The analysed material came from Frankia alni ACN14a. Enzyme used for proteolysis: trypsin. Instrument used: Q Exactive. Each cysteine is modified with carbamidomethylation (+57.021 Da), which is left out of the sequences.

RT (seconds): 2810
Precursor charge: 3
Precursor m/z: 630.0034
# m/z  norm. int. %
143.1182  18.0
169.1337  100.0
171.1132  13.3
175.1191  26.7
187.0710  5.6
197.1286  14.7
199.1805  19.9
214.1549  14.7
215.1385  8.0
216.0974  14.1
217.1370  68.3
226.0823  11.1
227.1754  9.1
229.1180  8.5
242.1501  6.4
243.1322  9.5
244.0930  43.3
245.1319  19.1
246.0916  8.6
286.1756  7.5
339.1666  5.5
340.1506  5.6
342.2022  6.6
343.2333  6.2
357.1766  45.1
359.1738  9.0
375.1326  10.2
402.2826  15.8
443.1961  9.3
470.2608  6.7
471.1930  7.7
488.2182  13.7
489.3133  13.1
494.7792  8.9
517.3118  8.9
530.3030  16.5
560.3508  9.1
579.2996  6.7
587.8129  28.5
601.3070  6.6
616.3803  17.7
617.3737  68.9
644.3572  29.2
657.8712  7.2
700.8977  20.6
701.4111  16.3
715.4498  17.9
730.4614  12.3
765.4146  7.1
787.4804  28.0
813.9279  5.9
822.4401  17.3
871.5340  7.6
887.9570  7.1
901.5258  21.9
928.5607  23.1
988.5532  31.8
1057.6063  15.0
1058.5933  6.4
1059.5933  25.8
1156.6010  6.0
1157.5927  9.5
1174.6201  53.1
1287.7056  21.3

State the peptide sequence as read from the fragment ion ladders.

In neutral form, the 3+ precursor at m/z 630.0034 has a mass of 1886.988 Da.

In the y series, reading runs from the C-terminus and begins at water plus a proton (19.018):
y1 175.1191: +156.1013 = R
y3 402.2826: +227.1635 = a mass that would fit K + V
y4 489.3133: +87.0307 = S
y5 560.3508: +71.0375 = A
y6 617.3737: +57.0229 = G
y7 730.4614: +113.0877 = L/I
y8 787.4804: +57.0190 = G
y9 901.5258: +114.0454 = N
y10 988.5532: +87.0274 = S
y11 1059.5933: +71.0401 = A
y12 1174.6201: +115.0268 = D
y13 1287.7056: +113.0855 = L/I
Intact peptide (MH+) less the final y ion: 600.29 = an open gap

Here is the b series, read from the N-terminus and starting from a proton (1.007):
b2 245.1319: +244.1246 = a mass that would fit F + P, or L/I + M
b3 359.1738: +114.0419 = N
b4 488.2182: +129.0444 = E
b5 601.3070: +113.0888 = L/I

That gives <244.1246>NELLDASNGLGAS<227.1635>R; these steps do not settle the rest. I and L are not distinguished.

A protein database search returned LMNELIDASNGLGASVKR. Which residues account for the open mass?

244.1246 Da is LM, whose residues add up to 244.125.
227.1635 Da is VK, whose residues add up to 227.163.
Calculated mass 1886.988 Da; observed 1886.988 Da.

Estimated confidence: 0.99
Fragment matches: y1 at 175.1191 | y3 at 402.2826 | y4 at 489.3133 | y5 at 560.3508 | y6 at 617.3737 | y7 at 730.4614 | y8 at 787.4804 | y9 at 901.5258 | y10 at 988.5532 | y10²⁺ at 494.7792 | y11 at 1059.5933 | y11²⁺ at 530.3030 | y12 at 1174.6201 | y12²⁺ at 587.8129 | y13 at 1287.7056 | y13²⁺ at 644.3572 | y14²⁺ at 700.8977 | y15²⁺ at 765.4146 | y16²⁺ at 822.4401 | y17²⁺ at 887.9570 | b2 at 245.1319 | b3 at 359.1738 | b4 at 488.2182 | b5 at 601.3070 | y12-H2O at 1156.6010 | y12-NH3 at 1157.5927 | y12-NH3²⁺ at 579.2996 | y16-NH3²⁺ at 813.9279 | b4-NH3 at 471.1930 | a2 at 217.1370 | GL-CO internal at 143.1182 | GL internal at 171.1132 | DA internal at 187.0710 | LI-CO internal at 199.1805 | EL-CO internal at 215.1385 | GAS internal at 216.0974 | NE-H2O internal at 226.0823 | LI internal at 227.1754 | ID internal at 229.1180 | EL internal at 243.1322 | NE internal at 244.0930 | MN internal at 246.0916 | NEL-H2O internal at 339.1666 | LID internal at 342.2022 | NEL internal at 357.1766 | MNE internal at 375.1326 | NELI internal at 470.2608
Another precursor seems to contribute: QIAFNSGLEGGVVVDKVR (3+, m/z 630.01): b2 at 242.1501 | y4 at 517.3118 | y5 at 616.3803 | y6 at 715.4498 | y8 at 871.5340 | y9 at 928.5607 | y10 at 1057.6063